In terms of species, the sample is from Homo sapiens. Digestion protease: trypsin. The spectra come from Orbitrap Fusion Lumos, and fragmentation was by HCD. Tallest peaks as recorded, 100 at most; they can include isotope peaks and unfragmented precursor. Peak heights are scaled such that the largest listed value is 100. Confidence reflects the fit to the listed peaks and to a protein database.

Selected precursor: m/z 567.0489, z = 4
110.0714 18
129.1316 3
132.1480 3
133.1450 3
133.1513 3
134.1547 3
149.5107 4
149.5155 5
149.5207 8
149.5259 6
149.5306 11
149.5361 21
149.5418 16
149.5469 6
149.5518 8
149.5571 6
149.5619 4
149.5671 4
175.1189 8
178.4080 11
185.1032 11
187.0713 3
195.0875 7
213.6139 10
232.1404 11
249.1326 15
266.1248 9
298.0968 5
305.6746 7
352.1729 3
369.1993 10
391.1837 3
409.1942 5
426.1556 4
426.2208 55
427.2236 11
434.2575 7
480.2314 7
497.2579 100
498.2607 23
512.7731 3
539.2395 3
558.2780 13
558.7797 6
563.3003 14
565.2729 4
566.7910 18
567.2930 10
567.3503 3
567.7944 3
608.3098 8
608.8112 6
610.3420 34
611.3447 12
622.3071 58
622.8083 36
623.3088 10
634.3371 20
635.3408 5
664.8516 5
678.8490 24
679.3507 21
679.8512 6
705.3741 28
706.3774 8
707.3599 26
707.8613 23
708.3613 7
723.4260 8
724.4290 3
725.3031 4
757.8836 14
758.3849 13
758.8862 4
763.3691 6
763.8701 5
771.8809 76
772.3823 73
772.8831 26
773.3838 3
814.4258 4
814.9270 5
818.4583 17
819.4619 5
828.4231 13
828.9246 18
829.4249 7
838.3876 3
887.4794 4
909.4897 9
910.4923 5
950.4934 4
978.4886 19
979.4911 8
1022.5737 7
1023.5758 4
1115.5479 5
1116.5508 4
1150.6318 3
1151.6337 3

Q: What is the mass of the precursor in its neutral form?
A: 2264.166 Da, found by subtracting 1.00728 from the m/z and multiplying the difference by 4.

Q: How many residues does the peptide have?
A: Length: 18 residues.

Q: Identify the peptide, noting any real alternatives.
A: (+304.21)-EEAALC(+57.02)HQLGELLAGHGR
How sure: confident, 99%

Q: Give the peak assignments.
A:
  497.2579 y(5)
  771.8809 b(11)²⁺
  772.3823 b(11)²⁺ 13C
  622.3071 b(8)²⁺
  426.2208 y(4)
  622.8083 b(8)²⁺ 13C
  610.3420 y(6)
  705.3741 b(4)
  772.8831 b(11)²⁺ 13C2
  707.3599 b(10)²⁺
  678.8490 b(9)²⁺
  707.8613 b(10)²⁺ 13C
  498.2607 y(5) 13C
  679.3507 b(9)²⁺ 13C
  634.3371 b(3)
  978.4886 b(6)
  110.0714 immonium H
  828.9246 b(12)²⁺ 13C
  818.4583 b(5)
  249.1326 y(5)²⁺
  563.3003 b(2)
  828.4231 b(12)²⁺
  558.2780 b(7)²⁺
  611.3447 y(6) 13C
  232.1404 y(2)
  427.2236 y(4) 13C
  185.1032 y(3)²⁺
  623.3088 b(8)²⁺ 13C2
  369.1993 y(3)
  213.6139 y(4)²⁺
  909.4897 y(9)
  266.1248 internal HQ
  979.4911 b(6) 13C
  723.4260 y(7)
  706.3774 b(4) 13C
  175.1189 y(1)
  829.4249 b(12)²⁺ 13C2
  434.2575 b(1)
  1022.5737 y(10)
  480.2314 y(5)-NH3
  195.0875 internal GH
  305.6746 y(6)²⁺
  708.3613 b(10)²⁺ 13C2
  558.7797 b(7)²⁺ 13C
  763.3691 b(11)-NH3²⁺
  679.8512 b(9)²⁺ 13C2
  763.8701 b(11)-NH3²⁺ 13C
  819.4619 b(5) 13C
  1115.5479 b(7)
  298.0968 internal C(+57.02)H
  910.4923 y(9) 13C
  635.3408 b(3) 13C
  409.1942 y(4)-NH3
  1023.5758 y(10) 13C
  950.4934 a(6)
  426.1556 internal C(+57.02)HQ
  1116.5508 b(7) 13C
  133.1513 tag reporter
  352.1729 y(3)-NH3
  1150.6318 y(11)
  539.2395 internal LC(+57.02)HQ
  134.1547 tag reporter
  129.1316 tag reporter
  132.1480 tag reporter
  1151.6337 y(11) 13C
  724.4290 y(7) 13C
  187.0713 internal GE
  133.1450 tag reporter
  773.3838 b(11)²⁺ 13C3

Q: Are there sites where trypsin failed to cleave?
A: None.

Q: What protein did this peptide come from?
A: Tonsoku-like protein (TONSL, Q96HA7), residues 25 to 42.

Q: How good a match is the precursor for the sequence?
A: Error in ppm: +0.4 (calculated m/z 567.0487).

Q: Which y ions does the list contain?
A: y1, y2, y3, y4, y5, y6, y7, y9, y10 and y11.